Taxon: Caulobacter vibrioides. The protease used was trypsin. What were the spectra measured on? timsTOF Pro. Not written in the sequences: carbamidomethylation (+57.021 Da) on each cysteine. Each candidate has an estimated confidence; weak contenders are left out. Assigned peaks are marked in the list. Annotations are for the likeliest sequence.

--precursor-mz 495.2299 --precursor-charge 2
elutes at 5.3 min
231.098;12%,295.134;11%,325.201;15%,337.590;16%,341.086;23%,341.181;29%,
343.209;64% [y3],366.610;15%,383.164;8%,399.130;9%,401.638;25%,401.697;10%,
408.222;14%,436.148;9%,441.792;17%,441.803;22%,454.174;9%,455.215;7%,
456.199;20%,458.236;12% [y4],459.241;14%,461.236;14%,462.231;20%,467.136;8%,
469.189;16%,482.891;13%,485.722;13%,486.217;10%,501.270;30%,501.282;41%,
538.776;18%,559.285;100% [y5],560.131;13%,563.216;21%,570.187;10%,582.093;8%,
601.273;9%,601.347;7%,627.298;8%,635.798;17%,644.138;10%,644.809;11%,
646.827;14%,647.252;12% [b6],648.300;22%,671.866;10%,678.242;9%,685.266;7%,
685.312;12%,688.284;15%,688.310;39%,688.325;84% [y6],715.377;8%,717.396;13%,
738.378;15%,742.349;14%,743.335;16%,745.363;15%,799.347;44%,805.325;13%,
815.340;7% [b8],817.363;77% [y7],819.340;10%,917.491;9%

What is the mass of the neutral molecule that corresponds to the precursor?
988.445 Da, obtained as 2 × (m/z − 1.00728).

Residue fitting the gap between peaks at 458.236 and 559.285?
Here the gap is 101.049, a match for threonine (T) with its residue mass of 101.048.

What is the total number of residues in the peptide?
The peptide has 9 residues.

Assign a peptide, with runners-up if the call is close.
ATEETDPAR
Match probability: 0.99